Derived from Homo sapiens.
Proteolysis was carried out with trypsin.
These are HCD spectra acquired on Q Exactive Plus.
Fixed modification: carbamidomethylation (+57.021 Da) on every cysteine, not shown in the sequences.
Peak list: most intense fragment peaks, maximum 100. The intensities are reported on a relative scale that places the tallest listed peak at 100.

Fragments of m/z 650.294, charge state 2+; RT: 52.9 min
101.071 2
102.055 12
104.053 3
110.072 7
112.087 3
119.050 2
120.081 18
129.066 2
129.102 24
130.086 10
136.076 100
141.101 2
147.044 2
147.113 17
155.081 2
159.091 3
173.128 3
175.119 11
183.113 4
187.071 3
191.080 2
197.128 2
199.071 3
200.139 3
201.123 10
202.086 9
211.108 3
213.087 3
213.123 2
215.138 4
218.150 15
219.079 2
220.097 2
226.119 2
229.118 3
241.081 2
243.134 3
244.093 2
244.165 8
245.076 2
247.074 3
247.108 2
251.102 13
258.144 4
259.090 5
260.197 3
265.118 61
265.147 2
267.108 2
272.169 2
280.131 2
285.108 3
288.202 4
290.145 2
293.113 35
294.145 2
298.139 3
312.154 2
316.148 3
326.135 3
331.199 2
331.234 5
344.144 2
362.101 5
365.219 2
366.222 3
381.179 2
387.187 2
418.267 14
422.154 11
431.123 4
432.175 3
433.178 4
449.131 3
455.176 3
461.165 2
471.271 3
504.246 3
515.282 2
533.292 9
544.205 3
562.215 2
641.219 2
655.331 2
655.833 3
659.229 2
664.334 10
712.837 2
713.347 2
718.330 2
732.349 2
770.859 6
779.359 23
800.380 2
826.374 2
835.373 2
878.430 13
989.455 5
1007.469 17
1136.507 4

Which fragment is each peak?
147.113 [y1]; 218.150 [y2]; 331.234 [y3]; 418.267 [y4]; 533.292 [y5]; 664.334 [y6]; 779.359 [y7]; 878.430 [y8]; 1007.469 [y9]; 1136.507 [y10]; 293.113 [b2]; 422.154 [b3]; 129.102 [y1-H2O]; 130.086 [y1-NH3]; 200.139 [y2-H2O]; 201.123 [y2-NH3]; 515.282 [y5-H2O]; 258.144 [y5-H2O(2+)]; 381.179 [y7-H2O(2+)]; 989.455 [y9-H2O]; 265.118 [a2]; 211.108 [int EV-H2O]; 219.079 [int DM-CO]; 229.118 [int EV]; 241.081 [int EE-H2O]; 247.074 [int DM]; 259.090 [int EE]; 298.139 [int DSL-H2O]; 316.148 [int DSL]; 326.135 [int EVD-H2O]; 344.144 [int EVD]; 362.101 [int DMD]; 387.187 [int DSLA]; 449.131 [int DMDS]; 102.055 [imm E]; 104.053 [imm M]; 136.076 [imm Y]

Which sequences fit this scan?
- YEEVDMDSLAK [0.99]

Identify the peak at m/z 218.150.
m/z 218.150 is identified as y2, representing the last 2 residues (AK), charge 1+.